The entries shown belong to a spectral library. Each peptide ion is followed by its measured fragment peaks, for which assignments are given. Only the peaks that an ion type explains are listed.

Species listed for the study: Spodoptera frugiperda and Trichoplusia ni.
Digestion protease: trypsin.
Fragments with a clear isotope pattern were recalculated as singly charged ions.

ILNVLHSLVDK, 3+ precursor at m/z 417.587
110.072 | 55 imm(H); 129.102 | 68 y1-H2O; 130.086 | 52 y1-NH3; 147.113 | 75 y1;
173.129 | 22 internal-SL-CO; 183.113 | 16 internal-SL-H2O; 186.124 | 94 internal-NV-CO; 199.181 | 100 a2;
200.139 | 13 internal-LN-CO; 201.123 | 25 internal-SL; 214.119 | 39 internal-NV; 225.099 | 19 internal-HS;
227.176 | 20 b2; 228.134 | 96 internal-LN; 244.130 | 9 y2-H2O; 251.150 | 25 internal-LH;
262.140 | 50 y2; 320.173 | 8 internal-LHS-H2O; 327.202 | 32 internal-LNV; 338.181 | 22 internal-LHS;
361.207 | 15 y3; 437.251 | 21 internal-VLHS; 451.267 | 8 internal-LHSL; 474.293 | 16 y4;
504.282 | 7 y9-NH3^2; 561.325 | 56 y5; 680.372 | 12 y6-H2O; 698.384 | 95 y6;
793.453 | 12 y7-H2O; 811.467 | 75 y7; 910.539 | 23 y8; 1024.580 | 21 y9
Match confidence: 0.99

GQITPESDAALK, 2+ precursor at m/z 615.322
129.102 | 3 y1-H2O; 130.086 | 3 y1-NH3; 147.113 | 7 y1; 158.092 | 3 a2;
169.061 | 35 b2-NH3; 186.087 | 100 b2; 187.144 | 6 internal-IT-CO; 197.128 | 4 internal-IT-H2O;
199.107 | 4 internal-TP; 215.139 | 18 internal-IT; 227.102 | 8 internal-PE; 258.108 | 2 internal-DAA;
260.197 | 5 y2; 274.101 | 3 internal-SDA; 282.143 | 2 b3-NH3; 296.123 | 1 internal-PES-H2O;
299.171 | 13 b3; 314.134 | 6 internal-PES; 331.233 | 6 y3; 345.140 | 4 internal-SDAA;
382.208 | 1 b4-H2O; 383.193 | 3 b4-NH3; 400.219 | 8 b4; 402.271 | 11 y4;
429.161 | 12 internal-PESD; 500.198 | 6 internal-PESDA; 517.297 | 3 y5; 571.235 | 15 internal-PESDAA;
604.329 | 11 y6; 733.371 | 6 y7; 812.413 | 3 y8-H2O; 830.424 | 74 y8;
913.462 | 2 y9-H2O; 931.472 | 23 y9; 1044.555 | 9 y10
Match confidence: 0.99

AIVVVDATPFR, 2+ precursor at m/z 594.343
120.081 | 43 imm(F); 157.133 | 88 a2; 171.149 | 38 internal-VV-CO; 175.119 | 20 y1;
185.128 | 100 b2; 199.144 | 23 internal-VV; 217.133 | 5 internal-PF-CO; 245.128 | 5 internal-PF;
284.197 | 64 b3; 286.140 | 5 internal-VDA; 288.118 | 6 internal-DAT; 298.212 | 5 internal-VVV;
355.270 | 6 a4; 383.265 | 11 b4; 402.213 | 28 y3-NH3; 419.239 | 18 y3;
520.289 | 20 y4; 573.313 | 7 y5-H2O; 591.325 | 68 y5; 706.349 | 52 y6;
805.419 | 74 y7; 904.488 | 57 y8; 1003.556 | 36 y9
Match confidence: 0.99

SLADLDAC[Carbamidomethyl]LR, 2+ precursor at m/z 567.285
133.043 | 7 imm(C(cam)); 158.092 | 8 y1-NH3; 173.129 | 100 a2; 175.119 | 42 y1;
183.113 | 12 b2-H2O; 201.123 | 51 b2; 244.166 | 54 a3; 300.154 | 6 internal-LAD;
519.270 | 29 y4; 634.297 | 22 y5; 747.381 | 22 y6; 862.407 | 19 y7;
933.443 | 40 y8
Match confidence: 0.99

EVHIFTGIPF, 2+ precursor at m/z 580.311
110.071 | 17 imm(H); 120.081 | 20 imm(F); 166.086 | 3 y1; 183.149 | 2 internal-IP-CO;
201.123 | 3 a2; 211.144 | 2 internal-IP; 223.155 | 5 internal-HI-CO; 233.165 | 3 internal-IF-CO;
237.135 | 2 internal-VH; 251.150 | 6 internal-HI; 261.159 | 2 internal-IF; 263.139 | 100 y2;
348.165 | 14 b3-H2O; 350.215 | 2 internal-VHI; 366.177 | 43 b3; 451.267 | 3 a4;
461.250 | 5 b4-H2O; 479.260 | 18 b4; 626.324 | 4 b5; 709.361 | 2 b6-H2O;
727.376 | 1 b6; 756.403 | 1 a7; 766.386 | 9 b7-H2O; 784.399 | 9 b7
Match confidence: 0.99

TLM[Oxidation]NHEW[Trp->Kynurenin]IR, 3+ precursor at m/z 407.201
110.072 | 39 imm(H); 158.092 | 11 y1-NH3; 175.119 | 63 y1; 187.144 | 100 a2;
197.128 | 8 b2-H2O; 215.139 | 11 b2; 288.203 | 11 y2; 304.160 | 11 y4^2;
461.251 | 11 y3-NH3; 478.277 | 19 y3; 607.319 | 35 y4; 744.378 | 57 y5;
841.395 | 11 y6-NH3; 858.421 | 26 y6; 941.459 | 19 y7-CH4SO; 988.432 | 6 y7-NH3;
1005.458 | 13 y7; 1054.538 | 10 y8-CH4SO; 1118.543 | 6 y8
Match confidence: 0.90